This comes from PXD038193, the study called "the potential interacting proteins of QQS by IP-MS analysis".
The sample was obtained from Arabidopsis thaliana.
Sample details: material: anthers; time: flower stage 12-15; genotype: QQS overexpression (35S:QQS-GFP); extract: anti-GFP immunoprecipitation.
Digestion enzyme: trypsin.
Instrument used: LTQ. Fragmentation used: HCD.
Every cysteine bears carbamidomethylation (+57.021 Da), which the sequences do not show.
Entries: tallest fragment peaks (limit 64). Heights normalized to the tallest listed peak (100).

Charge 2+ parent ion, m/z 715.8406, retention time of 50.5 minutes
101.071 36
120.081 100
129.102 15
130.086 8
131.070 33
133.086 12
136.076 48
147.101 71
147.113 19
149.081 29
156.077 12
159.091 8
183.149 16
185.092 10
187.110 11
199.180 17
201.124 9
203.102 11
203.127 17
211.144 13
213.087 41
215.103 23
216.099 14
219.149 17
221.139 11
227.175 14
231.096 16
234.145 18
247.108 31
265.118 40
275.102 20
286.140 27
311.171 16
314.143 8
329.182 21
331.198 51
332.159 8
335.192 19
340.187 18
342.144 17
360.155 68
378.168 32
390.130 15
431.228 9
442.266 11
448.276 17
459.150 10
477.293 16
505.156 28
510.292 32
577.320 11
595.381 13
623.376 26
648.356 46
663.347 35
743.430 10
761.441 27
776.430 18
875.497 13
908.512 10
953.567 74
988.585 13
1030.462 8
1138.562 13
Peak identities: [(147.113, "y1"), (234.145, "y2"), (335.192, "y3"), (448.276, "y4"), (577.320, "y5"), (648.356, "y6"), (761.441, "y7"), (908.512, "y8"), (1138.562, "y10"), (129.102, "y1-H2O"), (130.086, "y1-NH3"), (743.430, "y7-H2O"), (275.102, "b2-H2O"), (390.130, "b3-H2O"), (505.156, "b4-H2O"), (265.118, "a2"), (120.081, "imm F"), (136.076, "imm Y")]
Rank 1: EYDDFIAELTSK
Confidence in the match: 99%
PTMs: none
Elemental formula: C64H95N13O24
Precursor mass error: +3.7 ppm
Share of listed intensity explained: 31%
Neutral mass: 1429.667 Da
Residues whose order the peaks leave open: E1-Y2